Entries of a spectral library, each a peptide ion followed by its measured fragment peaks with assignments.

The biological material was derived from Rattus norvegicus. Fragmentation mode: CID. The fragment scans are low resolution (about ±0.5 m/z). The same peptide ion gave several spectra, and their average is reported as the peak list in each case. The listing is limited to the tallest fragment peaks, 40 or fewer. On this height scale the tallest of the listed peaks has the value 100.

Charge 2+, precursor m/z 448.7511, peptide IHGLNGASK
178.10	2	?
223.20	3	a2
234.10	8	y2
248.20	2	?
251.20	33	b2
252.20	5	?
291.20	3	?
305.30	3	y3
308.20	20	b3
309.20	3	?
365.30	4	?
383.60	3	?
392.50	68	y8 2+
393.40	3	?
397.60	5	?
409.50	2	?
419.30	3	?
422.60	15	?
423.50	3	?
426.60	7	?
431.50	100	?
432.40	7	?
440.10	52	prec-H2O 2+
441.00	8	?
475.40	2	?
532.40	6	?
535.40	2	b5
572.50	2	?
589.50	20	y6
590.50	6	y6 iso1
592.40	2	b6
629.50	3	?
646.50	52	y7
647.50	18	y7 iso1
648.50	2	?
649.50	4	?
650.50	2	?
693.50	2	?
732.50	2	b8-H2O
750.50	3	b8
ID confidence: 99%

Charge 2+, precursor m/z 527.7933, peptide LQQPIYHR
175.10	2	y1
208.10	3	?
225.10	8	b2-NH3
226.10	1	?
242.10	22	b2
243.20	3	?
312.20	6	y2
353.30	4	b3-NH3
370.30	18	b3
371.30	3	b3 iso1
398.70	54	?
399.50	13	?
407.50	5	y6 2+
462.70	11	?
463.50	3	?
471.50	2	y7 2+
475.40	10	y3
476.50	3	y3 iso1
502.00	1	?
510.60	31	?
511.50	3	?
519.20	14	prec-H2O 2+
520.00	4	?
580.40	2	b5
588.50	2	y4
685.50	100	y5
686.50	38	y5 iso1
687.60	7	?
736.60	2	?
743.50	3	b6
744.50	1	b6 iso1
795.60	2	y6-H2O
796.60	7	y6-NH3
797.60	3	y6-NH3 iso1
813.60	65	y6
814.60	28	y6 iso1
815.60	6	?
880.60	6	b7
881.60	3	b7 iso1
899.60	2	?
ID confidence: 99%

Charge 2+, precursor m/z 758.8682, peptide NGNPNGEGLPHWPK
244.20	10	y2
281.10	19	?
430.30	19	y3
438.30	11	?
572.40	15	?
607.70	15	?
616.50	75	y11 2+
664.40	100	y5
665.40	20	y5 iso1
666.30	10	?
667.40	11	?
668.40	10	?
673.40	19	y12 2+
677.20	11	?
689.80	13	?
701.90	12	y13 2+
723.30	12	b8-NH3
732.70	12	?
736.50	14	?
737.00	12	?
740.20	30	b8
741.30	69	?
742.00	34	?
746.20	13	?
749.10	23	?
750.30	54	?
810.70	15	?
819.30	14	?
834.40	29	y7
835.50	18	y7 iso1
836.40	25	?
853.30	19	b9
1012.60	10	?
1020.50	13	y9
1087.40	21	b11
1231.50	65	y11
1232.60	16	y11 iso1
1256.50	15	b12-NH3
1273.50	51	b12
1274.60	14	b12 iso1
ID confidence: 99%